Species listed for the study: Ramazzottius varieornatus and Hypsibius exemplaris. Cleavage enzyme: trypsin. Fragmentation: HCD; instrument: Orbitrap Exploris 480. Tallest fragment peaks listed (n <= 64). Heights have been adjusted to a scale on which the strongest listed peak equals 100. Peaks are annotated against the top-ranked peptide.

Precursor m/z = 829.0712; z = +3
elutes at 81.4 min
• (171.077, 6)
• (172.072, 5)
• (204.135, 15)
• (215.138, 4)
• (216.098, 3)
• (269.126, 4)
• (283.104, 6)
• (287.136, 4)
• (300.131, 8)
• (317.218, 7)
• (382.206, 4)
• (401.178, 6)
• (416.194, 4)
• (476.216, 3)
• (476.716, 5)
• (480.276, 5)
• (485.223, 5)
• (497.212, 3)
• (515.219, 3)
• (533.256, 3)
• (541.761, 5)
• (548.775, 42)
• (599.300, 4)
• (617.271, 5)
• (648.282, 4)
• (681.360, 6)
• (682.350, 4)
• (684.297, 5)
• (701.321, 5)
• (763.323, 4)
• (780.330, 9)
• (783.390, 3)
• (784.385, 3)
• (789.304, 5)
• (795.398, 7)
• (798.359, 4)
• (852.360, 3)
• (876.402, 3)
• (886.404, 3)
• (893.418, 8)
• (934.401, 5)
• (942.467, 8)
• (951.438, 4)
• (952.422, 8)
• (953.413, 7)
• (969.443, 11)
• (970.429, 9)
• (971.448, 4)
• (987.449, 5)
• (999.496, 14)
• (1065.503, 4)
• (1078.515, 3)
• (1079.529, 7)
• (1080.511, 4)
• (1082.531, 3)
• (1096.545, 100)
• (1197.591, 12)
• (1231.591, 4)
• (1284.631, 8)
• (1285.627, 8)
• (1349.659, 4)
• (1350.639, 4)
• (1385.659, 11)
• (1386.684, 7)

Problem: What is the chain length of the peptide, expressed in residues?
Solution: 24 residues in total.

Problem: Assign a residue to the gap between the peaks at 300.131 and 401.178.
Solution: With a residue mass of 101.048, threonine (T) matches the gap of 101.047.

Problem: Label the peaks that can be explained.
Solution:
| m/z | ion |
|---|---|
| 1096.545 | y10 |
| 548.775 | y10^2+ |
| 204.135 | y2 |
| 999.496 | y9 |
| 1197.591 | y11 |
| 969.443 | b10-H2O |
| 1385.659 | y13 |
| 970.429 | b10-NH3 |
| 1284.631 | y12 |
| 1285.627 | y12 iso1 |
| 942.467 | y8 |
| 300.131 | b3 |
| 795.398 | y7 |
| 317.218 | y3 |
| 1079.529 | y10-NH3 |
| 401.178 | b4 |
| 681.360 | y6 |
| 283.104 | b3-NH3 |
| 987.449 | b10 |
| 172.072 | b2 |
| 617.271 | int. PGFNSN |
| 684.297 | b7-NH3 |
| 480.276 | y4 |
| 701.321 | b7 |
| 599.300 | y11^2+ |
| 269.126 | int. NAT-H2O |
| 287.136 | int. NAT |
| 416.194 | int. PGFN |
| 215.138 | int. TI |
| 216.098 | int. TN |
| 886.404 | b9 |
| 515.219 | b5 |
| 1082.531 | b11-H2O |
| 497.212 | b5-H2O |

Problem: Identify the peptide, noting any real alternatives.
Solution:
1. GNQTNSVNATITSTPGFNSNYLGK	very strong, 99%

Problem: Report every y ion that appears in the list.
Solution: y2, y3, y4, y6, y7, y8, y9, y10, y11, y12 and y13.

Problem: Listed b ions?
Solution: b2, b3, b4, b5, b7, b9 and b10.

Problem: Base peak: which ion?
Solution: It is y10 at m/z 1096.545: the last 10 residues (PGFNSNYLGK), charge 1+.

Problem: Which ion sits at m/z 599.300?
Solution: m/z 599.300 is y11^2+: the last 11 residues (TPGFNSNYLGK), charge 2+.